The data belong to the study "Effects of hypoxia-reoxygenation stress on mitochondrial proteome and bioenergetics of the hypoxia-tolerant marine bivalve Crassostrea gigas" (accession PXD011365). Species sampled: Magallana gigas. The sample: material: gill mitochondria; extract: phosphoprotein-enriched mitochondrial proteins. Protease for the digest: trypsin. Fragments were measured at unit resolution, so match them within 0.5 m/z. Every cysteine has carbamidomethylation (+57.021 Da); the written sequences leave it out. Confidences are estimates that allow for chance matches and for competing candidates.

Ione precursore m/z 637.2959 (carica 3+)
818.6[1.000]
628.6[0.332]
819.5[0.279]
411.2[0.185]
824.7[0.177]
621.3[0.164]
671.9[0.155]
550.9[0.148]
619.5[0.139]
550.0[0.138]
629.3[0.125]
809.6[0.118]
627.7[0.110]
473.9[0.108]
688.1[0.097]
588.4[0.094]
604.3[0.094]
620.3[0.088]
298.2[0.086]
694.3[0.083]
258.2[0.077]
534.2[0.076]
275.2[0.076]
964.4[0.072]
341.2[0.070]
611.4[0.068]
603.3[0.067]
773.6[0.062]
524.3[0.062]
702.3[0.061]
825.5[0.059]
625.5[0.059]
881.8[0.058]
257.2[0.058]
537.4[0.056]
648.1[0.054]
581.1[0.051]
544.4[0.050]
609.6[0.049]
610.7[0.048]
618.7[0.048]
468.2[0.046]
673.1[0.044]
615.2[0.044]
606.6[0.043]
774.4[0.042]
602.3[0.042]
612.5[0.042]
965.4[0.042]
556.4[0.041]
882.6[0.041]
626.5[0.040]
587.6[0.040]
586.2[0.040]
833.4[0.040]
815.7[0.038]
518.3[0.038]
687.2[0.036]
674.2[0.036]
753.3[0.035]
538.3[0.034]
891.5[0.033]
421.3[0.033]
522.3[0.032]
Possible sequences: {"FDTAEREDIDAEKDQK": "99%"}
Formula: C79H124N22O33; Calculated monoisotopic mass: 1908.8701 Da; Precursor error: -2.2 ppm; Share of listed intensity explained: 34%; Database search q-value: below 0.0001; Order not shown by the fragments: F1-D2, T3-D8, D10-E12, K13-D14, Q15-K16
Labelled peaks:
* 818.6 = b_14²⁺
* 824.7 = y_14²⁺
* 550.0 = y_14³⁺
* 629.3 = y_5-H2O
* 809.6 = b_14-H2O²⁺
* 473.9 = y_8²⁺ or b_8-H2O²⁺
* 275.2 = y_2
* 964.4 = b_8
* 702.3 = b_6-H2O
* 965.4 = b_8 13C
* 833.4 = y_7
* 518.3 = y_4